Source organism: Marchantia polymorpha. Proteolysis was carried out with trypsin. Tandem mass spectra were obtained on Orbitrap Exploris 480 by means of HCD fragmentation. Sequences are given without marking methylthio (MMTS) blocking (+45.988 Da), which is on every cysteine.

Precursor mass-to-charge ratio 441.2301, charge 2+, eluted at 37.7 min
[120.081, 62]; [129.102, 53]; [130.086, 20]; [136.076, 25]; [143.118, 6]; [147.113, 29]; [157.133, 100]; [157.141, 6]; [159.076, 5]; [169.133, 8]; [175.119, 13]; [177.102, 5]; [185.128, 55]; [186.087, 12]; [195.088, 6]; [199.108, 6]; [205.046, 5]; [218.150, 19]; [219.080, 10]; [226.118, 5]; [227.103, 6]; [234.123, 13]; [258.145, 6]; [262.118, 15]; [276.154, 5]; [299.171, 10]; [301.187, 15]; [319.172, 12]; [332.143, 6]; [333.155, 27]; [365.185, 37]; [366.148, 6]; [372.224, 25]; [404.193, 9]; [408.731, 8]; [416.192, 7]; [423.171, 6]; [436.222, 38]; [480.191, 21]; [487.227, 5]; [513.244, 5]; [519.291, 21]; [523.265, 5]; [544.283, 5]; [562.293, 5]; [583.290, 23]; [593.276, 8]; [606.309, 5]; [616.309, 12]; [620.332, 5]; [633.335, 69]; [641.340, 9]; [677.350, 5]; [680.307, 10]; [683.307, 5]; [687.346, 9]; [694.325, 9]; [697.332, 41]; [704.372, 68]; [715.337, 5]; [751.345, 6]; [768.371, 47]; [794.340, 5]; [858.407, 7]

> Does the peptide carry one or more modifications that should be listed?
Yes. To report: oxidation on M6.

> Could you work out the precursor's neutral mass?
Subtract 1.00728 from the m/z and multiply the result by 2: 880.446 Da.

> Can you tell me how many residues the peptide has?
The peptide has 8 residues.

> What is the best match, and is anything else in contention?
IANFAM[+15.9949]AK [99%]

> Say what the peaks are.
imm(F) at 120.081; y1-H2O at 129.102; y1-NH3 at 130.086; y1 at 147.113; a2 at 157.133; b2 at 185.128; int AN at 186.087; y2 at 218.150; int AM[+15.9949] at 219.080; int NF-CO at 234.123; int NF at 262.118; b3 at 299.171; y3-CH4SO at 301.187; int ANF at 333.155; y3 at 365.185; int FAM[+15.9949] at 366.148; y4-CH4SO at 372.224; int ANFA at 404.193; y4 at 436.222; int NFAM[+15.9949] at 480.191; y5-CH4SO at 519.291; y5 at 583.290; y6-CH4SO at 633.335; y6-NH3 at 680.307; y6 at 697.332; y7-CH4SO at 704.372; y7-NH3 at 751.345; y7 at 768.371

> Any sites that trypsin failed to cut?
It has none.